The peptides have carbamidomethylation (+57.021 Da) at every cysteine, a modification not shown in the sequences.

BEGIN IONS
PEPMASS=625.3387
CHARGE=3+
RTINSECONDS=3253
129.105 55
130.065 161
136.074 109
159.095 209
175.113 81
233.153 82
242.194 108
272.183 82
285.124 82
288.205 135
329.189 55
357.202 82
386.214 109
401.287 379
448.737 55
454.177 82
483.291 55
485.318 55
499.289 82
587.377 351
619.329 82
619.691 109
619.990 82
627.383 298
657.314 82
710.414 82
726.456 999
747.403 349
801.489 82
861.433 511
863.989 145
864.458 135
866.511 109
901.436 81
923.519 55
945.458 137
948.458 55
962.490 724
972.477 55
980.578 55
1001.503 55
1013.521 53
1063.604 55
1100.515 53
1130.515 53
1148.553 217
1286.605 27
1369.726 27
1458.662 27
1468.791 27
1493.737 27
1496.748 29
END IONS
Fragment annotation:
- 288.205: y2
- 401.287: y3
- 587.377: y4
- 747.403: y5
- 861.433: y6
- 962.490: y7
- 1148.553: y8
- 627.383: b6
- 726.456: b7
- 945.458: y7-NH3
- 864.458: y14-H2O^2
- 619.329: precursor-H2O^3
- 159.095: Imm-W
Interpretation: KLQSGLVWTNCWLIR [99%]
Chemical formula: C86H136N24O21S | Share of listed intensity explained: 62% | Measured neutral mass: 1872.994 Da | Order not fixed by the main ion series: K1-L6, I14-R15

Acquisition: Cleaved with trypsin.